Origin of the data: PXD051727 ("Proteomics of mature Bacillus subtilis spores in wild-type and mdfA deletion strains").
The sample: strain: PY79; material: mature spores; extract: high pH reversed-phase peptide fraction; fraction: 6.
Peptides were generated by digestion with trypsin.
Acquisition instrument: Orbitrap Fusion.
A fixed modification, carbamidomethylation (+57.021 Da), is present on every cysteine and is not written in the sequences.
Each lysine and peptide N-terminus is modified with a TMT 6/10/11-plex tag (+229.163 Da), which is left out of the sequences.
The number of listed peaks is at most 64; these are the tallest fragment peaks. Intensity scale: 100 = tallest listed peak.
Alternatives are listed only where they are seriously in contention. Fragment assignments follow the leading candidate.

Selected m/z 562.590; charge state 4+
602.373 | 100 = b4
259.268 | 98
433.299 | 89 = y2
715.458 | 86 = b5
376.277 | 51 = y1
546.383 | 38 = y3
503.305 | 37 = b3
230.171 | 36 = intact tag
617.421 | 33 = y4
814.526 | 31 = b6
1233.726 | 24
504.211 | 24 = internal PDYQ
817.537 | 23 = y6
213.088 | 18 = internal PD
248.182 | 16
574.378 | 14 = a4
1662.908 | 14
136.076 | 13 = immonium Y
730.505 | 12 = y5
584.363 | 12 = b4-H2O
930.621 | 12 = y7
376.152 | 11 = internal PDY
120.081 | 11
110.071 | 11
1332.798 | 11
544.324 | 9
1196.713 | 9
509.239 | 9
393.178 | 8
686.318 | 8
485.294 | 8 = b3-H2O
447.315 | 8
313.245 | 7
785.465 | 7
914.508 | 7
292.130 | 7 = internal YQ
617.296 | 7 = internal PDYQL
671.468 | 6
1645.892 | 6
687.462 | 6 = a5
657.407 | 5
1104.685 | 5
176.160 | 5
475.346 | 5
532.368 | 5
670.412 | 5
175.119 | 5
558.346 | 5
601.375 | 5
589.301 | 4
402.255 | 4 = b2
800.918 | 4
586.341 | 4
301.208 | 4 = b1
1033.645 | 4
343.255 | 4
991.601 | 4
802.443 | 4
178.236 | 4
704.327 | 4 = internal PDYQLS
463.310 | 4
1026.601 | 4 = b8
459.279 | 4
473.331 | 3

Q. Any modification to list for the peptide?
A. The answer is no.

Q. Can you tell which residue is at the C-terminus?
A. It is lysine (K).

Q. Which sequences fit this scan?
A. ATTVIVPDYQLSLAIGK (99%)

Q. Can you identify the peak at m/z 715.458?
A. The peak at m/z 715.458 is b5: the first 5 residues (ATTVI), charge 1+.

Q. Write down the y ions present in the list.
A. y1, y2, y3, y4, y5, y6 and y7.